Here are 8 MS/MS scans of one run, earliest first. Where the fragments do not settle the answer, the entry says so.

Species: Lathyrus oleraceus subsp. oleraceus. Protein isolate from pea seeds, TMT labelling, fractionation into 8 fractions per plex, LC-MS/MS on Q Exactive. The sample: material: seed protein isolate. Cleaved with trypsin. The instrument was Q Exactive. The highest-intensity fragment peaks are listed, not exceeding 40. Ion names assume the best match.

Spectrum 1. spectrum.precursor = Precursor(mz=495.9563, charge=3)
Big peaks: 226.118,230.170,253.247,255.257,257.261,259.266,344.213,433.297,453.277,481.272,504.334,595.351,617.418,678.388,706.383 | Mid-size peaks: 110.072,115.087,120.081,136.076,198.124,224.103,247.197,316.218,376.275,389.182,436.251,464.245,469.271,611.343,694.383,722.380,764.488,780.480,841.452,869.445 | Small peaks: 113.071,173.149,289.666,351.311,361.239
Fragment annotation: 110.07 -> imm. H; 120.08 -> imm. F; 230.17 -> whole tag; 316.22 -> a1; 344.21 -> b1; 376.28 -> y1; 389.18 -> internal-P[Oxidation]QF; 433.30 -> y2; 453.28 -> a2; 464.25 -> b2-NH3; 481.27 -> b2; 504.33 -> y3; 617.42 -> y4; 694.38 -> a4; 722.38 -> b4; 764.49 -> y5; 841.45 -> a5; 869.45 -> b5
Candidate: [TMT6plex]-NHP[Oxidation]QFLAGK[TMT6plex] 60%

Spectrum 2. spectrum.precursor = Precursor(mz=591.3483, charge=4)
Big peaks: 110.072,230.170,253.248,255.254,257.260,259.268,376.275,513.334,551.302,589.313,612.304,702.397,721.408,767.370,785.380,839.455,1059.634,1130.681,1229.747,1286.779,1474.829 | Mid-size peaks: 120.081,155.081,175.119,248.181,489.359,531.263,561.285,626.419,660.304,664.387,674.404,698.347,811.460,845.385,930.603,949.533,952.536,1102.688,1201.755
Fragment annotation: 110.07 -> imm. H; 230.17 -> whole tag; 376.28 -> y1; 513.33 -> y2; 626.42 -> y3; 930.60 -> b4; 1059.63 -> b5; 1102.69 -> a6; 1130.68 -> b6; 1201.76 -> a7; 1229.75 -> b7; 1286.78 -> b8; 1474.83 -> b10
Candidate: [TMT6plex]-TK[TMT6plex]LEEAVGMGPYLHK[TMT6plex] at M+2 99%
Modifications: a TMT 6/10/11-plex tag on the N-terminus, a TMT 6/10/11-plex tag on K2 and a TMT 6/10/11-plex tag on K15
Calculated mass: 2359.3542 Da
Explained intensity: 46%
Protein match: ARM repeat superfamily protein (KIW84_075582, A0A9D4VX26)

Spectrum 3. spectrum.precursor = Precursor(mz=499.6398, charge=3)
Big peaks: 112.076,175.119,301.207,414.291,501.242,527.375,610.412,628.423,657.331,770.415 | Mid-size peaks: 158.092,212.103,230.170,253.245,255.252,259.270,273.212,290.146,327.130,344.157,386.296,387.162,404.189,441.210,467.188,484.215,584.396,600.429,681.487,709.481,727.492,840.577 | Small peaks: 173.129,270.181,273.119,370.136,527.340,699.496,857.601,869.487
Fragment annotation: 158.09 -> y1-NH3; 175.12 -> y1; 212.10 -> internal-PN; 230.17 -> whole tag; 273.12 -> y2-NH3; 273.21 -> a1; 290.15 -> y2; 301.21 -> b1; 327.13 -> internal-PND; 386.30 -> a2; 387.16 -> y3-NH3; 404.19 -> y3; 414.29 -> b2; 484.22 -> y4-NH3; 501.24 -> y4; 527.38 -> b3; 600.43 -> a4; 610.41 -> b4-H2O; 628.42 -> b4; 699.50 -> a5; 709.48 -> b5-H2O; 727.49 -> b5; 840.58 -> b6; 869.49 -> y7
Candidate: [TMT6plex]-AILTVLRPNDR 75%

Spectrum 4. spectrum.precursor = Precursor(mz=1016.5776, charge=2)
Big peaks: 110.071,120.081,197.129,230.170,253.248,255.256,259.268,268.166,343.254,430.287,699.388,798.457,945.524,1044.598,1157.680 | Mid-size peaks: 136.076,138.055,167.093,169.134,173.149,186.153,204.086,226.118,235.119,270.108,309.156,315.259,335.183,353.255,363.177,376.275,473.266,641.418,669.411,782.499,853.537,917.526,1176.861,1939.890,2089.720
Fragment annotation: 110.07 -> imm. H; 120.08 -> imm. F; 169.13 -> internal-PV-CO; 197.13 -> internal-PV; 226.12 -> internal-PAG; 230.17 -> whole tag; 235.12 -> internal-HP; 268.17 -> internal-PVA; 270.11 -> internal-PGD; 315.26 -> a1; 343.25 -> b1; 363.18 -> internal-PAGH; 430.29 -> b2; 699.39 -> b5; 798.46 -> b6; 917.53 -> a7; 945.52 -> b7; 1044.60 -> b8; 1157.68 -> b9
Candidate: [TMT6plex]-LSPGDVFVIPAGHPVAIN 85%
Modifications: a TMT 6/10/11-plex tag on the N-terminus
Calculated mass: 2031.1356 Da
Explained intensity: 65%

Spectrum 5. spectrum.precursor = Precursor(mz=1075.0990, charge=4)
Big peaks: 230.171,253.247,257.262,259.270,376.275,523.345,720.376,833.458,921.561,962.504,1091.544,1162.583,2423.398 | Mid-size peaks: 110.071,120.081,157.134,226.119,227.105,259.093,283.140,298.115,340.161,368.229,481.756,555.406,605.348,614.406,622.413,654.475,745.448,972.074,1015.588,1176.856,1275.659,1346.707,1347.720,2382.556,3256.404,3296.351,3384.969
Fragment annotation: 120.08 -> imm. F; 226.12 -> internal-PQ; 230.17 -> whole tag; 259.09 -> internal-EE; 283.14 -> internal-PQG; 376.28 -> y1; 481.76 -> b5^2+; 523.35 -> y2; 605.35 -> b2; 720.38 -> b3; 833.46 -> b4; 921.56 -> y6; 962.50 -> b5; 1091.54 -> b6; 1162.58 -> b7; 1275.66 -> b8; 1346.71 -> b9; 1347.72 -> b9 iso1
Candidate: [TMT6plex]-FK[Succinyl]DLEEAIALNNSVPQGLSSSIFTQK[TMT6plex]PSTIFK[TMT6plex] 40%

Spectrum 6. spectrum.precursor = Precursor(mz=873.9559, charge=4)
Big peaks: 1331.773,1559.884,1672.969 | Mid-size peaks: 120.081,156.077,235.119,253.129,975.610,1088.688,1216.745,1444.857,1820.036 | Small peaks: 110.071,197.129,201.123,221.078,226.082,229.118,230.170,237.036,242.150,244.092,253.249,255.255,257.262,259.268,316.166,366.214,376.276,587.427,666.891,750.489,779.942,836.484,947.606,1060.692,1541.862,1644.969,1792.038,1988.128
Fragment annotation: 110.07 -> imm. H; 120.08 -> imm. F; 156.08 -> y1; 201.12 -> internal-DL-CO; 229.12 -> internal-DL; 230.17 -> whole tag; 235.12 -> y2-H2O; 237.04 -> internal-SC[+45.9877]; 242.15 -> internal-QL; 244.09 -> internal-QD; 253.13 -> y2; 366.21 -> y3; 587.43 -> b1; 750.49 -> b2; 947.61 -> a4; 975.61 -> b4; 1060.69 -> a5; 1088.69 -> b5; 1216.75 -> b6; 1331.77 -> b7; 1444.86 -> b8; 1541.86 -> b9-H2O; 1559.88 -> b9; 1644.97 -> a10; 1672.97 -> b10; 1792.04 -> a11; 1820.04 -> b11; 1988.13 -> b13-H2O
Candidate: [+229.1629]-K[+229.1629]YPQLQDLDLFVSC[+45.9877]VEINEGALM[+15.9949]LPH 90%

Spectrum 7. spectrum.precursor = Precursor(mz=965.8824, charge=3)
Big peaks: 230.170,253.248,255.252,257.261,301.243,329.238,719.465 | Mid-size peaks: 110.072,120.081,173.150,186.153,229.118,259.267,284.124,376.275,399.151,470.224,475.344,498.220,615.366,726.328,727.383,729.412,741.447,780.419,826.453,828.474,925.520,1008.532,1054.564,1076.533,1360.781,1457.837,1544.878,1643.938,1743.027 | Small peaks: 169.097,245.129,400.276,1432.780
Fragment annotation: no assignments
Candidate: unassigned

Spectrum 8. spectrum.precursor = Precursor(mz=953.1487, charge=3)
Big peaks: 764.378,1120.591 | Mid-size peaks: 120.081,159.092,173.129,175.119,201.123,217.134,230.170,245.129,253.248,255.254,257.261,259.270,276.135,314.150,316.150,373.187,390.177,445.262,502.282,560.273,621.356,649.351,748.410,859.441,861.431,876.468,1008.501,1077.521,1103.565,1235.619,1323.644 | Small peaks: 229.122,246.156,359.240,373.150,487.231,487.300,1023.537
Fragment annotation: 120.08 -> imm. F; 159.09 -> imm. W; 173.13 -> internal-SL-CO; 175.12 -> y1; 201.12 -> internal-SL; 217.13 -> internal-PF-CO; 230.17 -> whole tag; 245.13 -> internal-PF; 246.16 -> y2; 276.14 -> internal-FQ; 316.15 -> internal-SLD; 359.24 -> y3; 373.19 -> internal-PFQ; 390.18 -> internal-FQN; 445.26 -> b2; 487.23 -> internal-PFQN; 487.30 -> y4; 502.28 -> b3; 560.27 -> internal-PFSLD; 621.36 -> a4; 649.35 -> b4; 748.41 -> y6; 764.38 -> b5; 859.44 -> y7-NH3; 861.43 -> b6; 876.47 -> y7; 1008.50 -> b7; 1023.54 -> y8; 1077.52 -> b8-H2O; 1103.57 -> y9-NH3; 1120.59 -> y9; 1235.62 -> y10; 1323.64 -> b10
Candidate: [TMT6plex]-TNGFDPFSLDLWDPFQNFQLAR 75%